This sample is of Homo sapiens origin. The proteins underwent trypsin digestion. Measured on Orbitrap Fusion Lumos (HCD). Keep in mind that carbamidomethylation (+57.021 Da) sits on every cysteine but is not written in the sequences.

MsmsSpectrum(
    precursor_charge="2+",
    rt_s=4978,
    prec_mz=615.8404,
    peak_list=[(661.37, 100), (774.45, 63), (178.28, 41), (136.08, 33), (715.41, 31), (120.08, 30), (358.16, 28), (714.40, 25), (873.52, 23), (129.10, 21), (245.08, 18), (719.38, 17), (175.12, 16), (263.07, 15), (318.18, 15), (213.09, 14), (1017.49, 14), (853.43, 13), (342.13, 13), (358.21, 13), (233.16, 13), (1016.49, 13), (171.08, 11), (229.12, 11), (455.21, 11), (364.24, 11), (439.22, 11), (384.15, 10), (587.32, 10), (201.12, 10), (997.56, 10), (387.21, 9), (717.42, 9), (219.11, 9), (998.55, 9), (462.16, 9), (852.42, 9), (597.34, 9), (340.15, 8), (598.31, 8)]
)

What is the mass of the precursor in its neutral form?
Neutral mass: 1229.666 Da; formula: (m/z − 1.00728) × 2.

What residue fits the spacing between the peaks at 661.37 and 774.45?
Gap of 113.08 observed, consistent with residue mass 113.08 for leucine or isoleucine (L/I).

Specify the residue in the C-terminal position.
Arginine, R.

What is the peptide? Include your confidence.
EDLVLPEFLR (0.99)

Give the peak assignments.
y1+ = 175.12; y5+ = 661.37; y6+ = 774.45; y7+ = 873.52; b2+ = 245.08; b3+ = 358.16; b3-H2O+ = 340.15; b4-H2O+ = 439.22; imm F = 120.08

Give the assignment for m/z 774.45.
The peak at m/z 774.45 belongs to y6+, i.e. the last 6 residues (LPEFLR), charge 1+.

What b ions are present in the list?
b2 and b3.

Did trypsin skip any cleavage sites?
It has none.

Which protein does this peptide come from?
Regulator of G-protein signaling 12 (RGS12, O14924), residues 1212 to 1221.